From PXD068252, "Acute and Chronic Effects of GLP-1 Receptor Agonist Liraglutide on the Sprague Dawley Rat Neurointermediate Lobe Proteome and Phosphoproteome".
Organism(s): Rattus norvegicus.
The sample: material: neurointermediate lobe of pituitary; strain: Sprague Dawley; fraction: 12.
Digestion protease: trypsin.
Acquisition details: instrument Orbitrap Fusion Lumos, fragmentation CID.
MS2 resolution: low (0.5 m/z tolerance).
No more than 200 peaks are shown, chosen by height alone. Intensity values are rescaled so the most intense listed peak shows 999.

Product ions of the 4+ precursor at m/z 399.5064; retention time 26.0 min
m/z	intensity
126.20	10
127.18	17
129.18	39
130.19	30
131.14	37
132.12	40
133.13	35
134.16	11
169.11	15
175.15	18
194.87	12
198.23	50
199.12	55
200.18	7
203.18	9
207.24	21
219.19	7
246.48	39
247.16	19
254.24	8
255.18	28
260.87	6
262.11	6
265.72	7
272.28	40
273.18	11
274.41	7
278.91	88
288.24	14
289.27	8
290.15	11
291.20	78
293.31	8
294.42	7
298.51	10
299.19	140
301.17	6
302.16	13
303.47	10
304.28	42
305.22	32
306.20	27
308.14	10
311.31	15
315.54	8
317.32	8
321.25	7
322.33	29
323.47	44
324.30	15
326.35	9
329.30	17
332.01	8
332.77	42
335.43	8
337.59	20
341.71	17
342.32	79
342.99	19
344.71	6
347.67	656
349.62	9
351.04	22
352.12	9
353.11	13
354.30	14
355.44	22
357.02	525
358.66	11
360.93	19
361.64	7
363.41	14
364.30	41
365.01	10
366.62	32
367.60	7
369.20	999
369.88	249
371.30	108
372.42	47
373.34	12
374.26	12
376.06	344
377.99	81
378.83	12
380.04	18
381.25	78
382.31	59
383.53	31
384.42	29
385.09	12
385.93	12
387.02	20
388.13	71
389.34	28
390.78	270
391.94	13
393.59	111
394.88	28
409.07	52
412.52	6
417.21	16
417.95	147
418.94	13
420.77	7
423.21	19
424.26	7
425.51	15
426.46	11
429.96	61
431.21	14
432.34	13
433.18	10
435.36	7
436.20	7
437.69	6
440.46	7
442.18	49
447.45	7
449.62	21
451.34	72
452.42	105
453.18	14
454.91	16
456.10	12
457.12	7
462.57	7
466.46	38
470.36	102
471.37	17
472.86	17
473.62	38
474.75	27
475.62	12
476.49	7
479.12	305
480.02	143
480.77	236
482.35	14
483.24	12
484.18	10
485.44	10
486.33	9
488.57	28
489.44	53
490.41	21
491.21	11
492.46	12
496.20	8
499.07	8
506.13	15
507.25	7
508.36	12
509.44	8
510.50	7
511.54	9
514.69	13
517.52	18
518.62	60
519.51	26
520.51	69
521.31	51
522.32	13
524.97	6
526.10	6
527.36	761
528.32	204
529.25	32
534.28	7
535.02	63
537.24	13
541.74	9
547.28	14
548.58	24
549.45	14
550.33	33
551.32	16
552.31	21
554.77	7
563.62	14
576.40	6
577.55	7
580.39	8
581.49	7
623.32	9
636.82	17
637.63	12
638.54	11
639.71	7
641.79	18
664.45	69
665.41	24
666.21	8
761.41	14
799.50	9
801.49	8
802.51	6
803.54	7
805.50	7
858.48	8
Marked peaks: 272.28 (y(2) +PR), 371.30 (y(3) +V), 470.36 (y(4) +V), 527.36 (y(5) +G), 664.45 (y(6) +H), 332.77 (y(6)^2+), 369.20 (b(1)^2+ +[+304.2071]-K[+304.2071]), 417.95 (b(2)^2+ +P), 357.02 (b(4)^3+ +PH), 376.06 (b(5)^3+ +G), 471.37 (y(4) isotope), 528.32 (y(5) isotope), 665.41 (y(6) isotope)
Peptide: [+304.2071]-K[+304.2071]PPHGVVPR
Match confidence: 99%
Elemental formula: C61[13C]14H125N17[15N]4O16
Monoisotopic mass: 1593.9964 Da
Cleavages seen: 7 of 8
Order not shown by the fragments: P8-R9